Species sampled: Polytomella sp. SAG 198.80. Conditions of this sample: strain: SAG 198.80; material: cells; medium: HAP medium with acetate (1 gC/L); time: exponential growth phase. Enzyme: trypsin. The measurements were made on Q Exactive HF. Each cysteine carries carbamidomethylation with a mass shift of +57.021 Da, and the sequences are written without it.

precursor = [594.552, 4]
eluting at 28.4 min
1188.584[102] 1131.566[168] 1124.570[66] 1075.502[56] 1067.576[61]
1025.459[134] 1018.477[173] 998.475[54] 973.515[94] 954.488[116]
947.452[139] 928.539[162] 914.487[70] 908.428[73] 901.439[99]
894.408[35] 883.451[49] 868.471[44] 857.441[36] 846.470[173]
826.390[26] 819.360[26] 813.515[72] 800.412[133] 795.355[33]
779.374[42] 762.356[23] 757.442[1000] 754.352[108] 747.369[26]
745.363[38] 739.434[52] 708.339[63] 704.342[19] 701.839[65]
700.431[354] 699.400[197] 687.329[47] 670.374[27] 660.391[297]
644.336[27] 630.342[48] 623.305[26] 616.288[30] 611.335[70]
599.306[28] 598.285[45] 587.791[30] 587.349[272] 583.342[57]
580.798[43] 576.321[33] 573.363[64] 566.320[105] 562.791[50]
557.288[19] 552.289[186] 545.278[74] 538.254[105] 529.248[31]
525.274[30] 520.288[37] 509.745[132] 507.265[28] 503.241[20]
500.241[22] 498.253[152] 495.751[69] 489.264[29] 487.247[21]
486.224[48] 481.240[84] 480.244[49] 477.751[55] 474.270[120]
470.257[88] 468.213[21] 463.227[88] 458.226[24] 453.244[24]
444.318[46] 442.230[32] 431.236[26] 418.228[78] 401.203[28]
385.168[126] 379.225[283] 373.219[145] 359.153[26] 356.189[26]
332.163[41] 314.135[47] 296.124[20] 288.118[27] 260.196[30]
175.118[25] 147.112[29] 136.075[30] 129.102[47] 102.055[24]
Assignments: 147.112 y1 +K, 260.196 y2 +L, 444.318 y4 +AL, 573.363 y5 +E, 660.391 y6 +S, 757.442 y7 +P, 379.225 y7²⁺, 973.515 y9 +SE, 359.153 b3 +KDD, 487.247 b4 +K, 616.288 b5 +E, 687.329 b6 +A, 800.412 b7 +I, 947.452 b8 +M[+15.9949], 1018.477 b9 +A, 509.745 b9²⁺, 1131.566 b10 +I, 1188.584 b11 +G, 644.336 b12²⁺ +V, 701.839 b13²⁺ +D, 745.363 b14²⁺ +S, 129.102 y1-H2O, 739.434 y7-H2O, 868.471 y8-H2O, 598.285 b5-H2O, 883.451 b8-CH4SO, 954.488 b9-CH4SO, 557.288 b10-H2O²⁺, 288.118 int SEA, 296.124 int SEP-H2O, 314.135 int SEP, 332.163 int AIM[+15.9949], 385.168 int PSEA, 401.203 int SEAL, 498.253 int PSEAL, 611.335 int PSEALL, 102.055 immonium E
Match: KDDKEAIM[+15.9949]AIGVDSEPSEALLK
Conf.: firm
Modifications: oxidation on M8; Molecular formula: C101H171N25O38S; Share of listed intensity explained: 47%; Bonds covered: 18 of 21; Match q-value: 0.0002; Protein match: phosphoglycerate dehydrogenase (A6XGS4); Neutral mass: 2374.179 Da; Order taken from the database: K1-D3, A19-L20